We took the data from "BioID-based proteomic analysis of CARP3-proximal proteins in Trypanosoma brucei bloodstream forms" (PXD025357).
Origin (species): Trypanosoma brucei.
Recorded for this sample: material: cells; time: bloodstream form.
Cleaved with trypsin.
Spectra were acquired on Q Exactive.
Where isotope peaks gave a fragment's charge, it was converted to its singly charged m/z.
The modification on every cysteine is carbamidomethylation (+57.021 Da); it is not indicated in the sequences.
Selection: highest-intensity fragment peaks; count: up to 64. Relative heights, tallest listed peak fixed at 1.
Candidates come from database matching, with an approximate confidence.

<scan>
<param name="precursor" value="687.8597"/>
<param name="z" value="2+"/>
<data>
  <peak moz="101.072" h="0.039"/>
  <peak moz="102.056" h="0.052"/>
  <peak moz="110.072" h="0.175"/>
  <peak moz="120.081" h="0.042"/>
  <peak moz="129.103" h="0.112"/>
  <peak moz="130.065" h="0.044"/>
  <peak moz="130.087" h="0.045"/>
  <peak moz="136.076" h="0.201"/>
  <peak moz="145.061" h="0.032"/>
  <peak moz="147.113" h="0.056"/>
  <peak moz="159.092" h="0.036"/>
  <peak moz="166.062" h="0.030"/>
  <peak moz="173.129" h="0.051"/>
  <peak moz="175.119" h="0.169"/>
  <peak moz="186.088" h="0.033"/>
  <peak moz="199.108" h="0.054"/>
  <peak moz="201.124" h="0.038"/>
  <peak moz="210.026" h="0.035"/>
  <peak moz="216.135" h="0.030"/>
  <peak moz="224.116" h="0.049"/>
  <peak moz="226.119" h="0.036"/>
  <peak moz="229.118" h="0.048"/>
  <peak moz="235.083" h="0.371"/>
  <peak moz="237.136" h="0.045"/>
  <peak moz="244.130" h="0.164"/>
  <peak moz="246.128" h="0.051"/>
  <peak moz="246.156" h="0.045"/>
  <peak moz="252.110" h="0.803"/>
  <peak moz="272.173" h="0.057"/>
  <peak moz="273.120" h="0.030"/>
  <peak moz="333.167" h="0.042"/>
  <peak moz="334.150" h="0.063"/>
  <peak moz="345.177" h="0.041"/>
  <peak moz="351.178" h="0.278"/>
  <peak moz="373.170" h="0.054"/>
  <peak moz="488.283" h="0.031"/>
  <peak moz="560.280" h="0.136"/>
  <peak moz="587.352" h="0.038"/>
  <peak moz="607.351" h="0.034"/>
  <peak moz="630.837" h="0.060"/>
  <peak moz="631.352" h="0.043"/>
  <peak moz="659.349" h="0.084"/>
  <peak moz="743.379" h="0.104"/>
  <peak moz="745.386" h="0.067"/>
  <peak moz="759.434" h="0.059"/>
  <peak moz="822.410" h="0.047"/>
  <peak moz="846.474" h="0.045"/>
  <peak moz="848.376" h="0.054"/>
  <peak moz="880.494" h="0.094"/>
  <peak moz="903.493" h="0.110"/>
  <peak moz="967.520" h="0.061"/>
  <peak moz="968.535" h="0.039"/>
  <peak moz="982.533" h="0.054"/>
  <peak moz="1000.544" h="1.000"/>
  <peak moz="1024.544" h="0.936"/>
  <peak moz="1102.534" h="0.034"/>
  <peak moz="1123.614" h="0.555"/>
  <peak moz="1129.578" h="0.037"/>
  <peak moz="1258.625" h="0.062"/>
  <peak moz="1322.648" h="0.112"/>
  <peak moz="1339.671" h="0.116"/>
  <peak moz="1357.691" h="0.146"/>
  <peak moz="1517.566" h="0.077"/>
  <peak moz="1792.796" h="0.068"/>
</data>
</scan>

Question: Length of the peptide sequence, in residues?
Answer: 13 residues long.

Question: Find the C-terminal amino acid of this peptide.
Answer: R, arginine.

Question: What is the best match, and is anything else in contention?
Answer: NHVGSSSVATFLR (99%)

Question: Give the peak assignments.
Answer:
m/z 110.072: Imm-H
m/z 120.081: Imm-F
m/z 145.061: GS internal
m/z 175.119: y_1
m/z 224.116: a_2
m/z 226.119: VGS-18 internal
m/z 235.083: b_2-17
m/z 237.136: HV internal
m/z 244.130: VGS internal
m/z 252.110: b_2
m/z 333.167: b_3-18
m/z 334.150: b_3-17
m/z 345.177: SSVA internal
m/z 351.178: b_3
m/z 607.351: y_5
m/z 630.837: y_12(2+)
m/z 880.494: y_8
m/z 967.520: y_9
m/z 1024.544: y_10
m/z 1123.614: y_11